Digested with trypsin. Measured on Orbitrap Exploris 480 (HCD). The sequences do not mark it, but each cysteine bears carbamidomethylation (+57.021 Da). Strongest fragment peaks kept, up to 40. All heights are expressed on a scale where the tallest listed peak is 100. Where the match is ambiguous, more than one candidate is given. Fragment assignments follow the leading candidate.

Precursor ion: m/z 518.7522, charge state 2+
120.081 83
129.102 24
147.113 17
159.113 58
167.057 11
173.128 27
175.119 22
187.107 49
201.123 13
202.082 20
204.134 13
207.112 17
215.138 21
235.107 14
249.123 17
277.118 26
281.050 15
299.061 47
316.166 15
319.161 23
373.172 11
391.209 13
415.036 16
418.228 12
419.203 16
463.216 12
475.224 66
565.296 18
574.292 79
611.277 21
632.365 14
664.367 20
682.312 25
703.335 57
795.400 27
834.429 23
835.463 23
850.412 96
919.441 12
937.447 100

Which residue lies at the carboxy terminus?
R, arginine.

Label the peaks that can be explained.
120.081 immonium F | 159.113 a2 | 175.119 y1 | 187.107 b2 | 207.112 internal SF-CO | 235.107 internal SF | 249.123 internal FE-CO | 277.118 internal FE | 316.166 b3-H2O | 463.216 b4 | 475.224 y4 | 574.292 y5 | 703.335 y6

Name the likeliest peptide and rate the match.
VSFEVGQDR - probable, 90%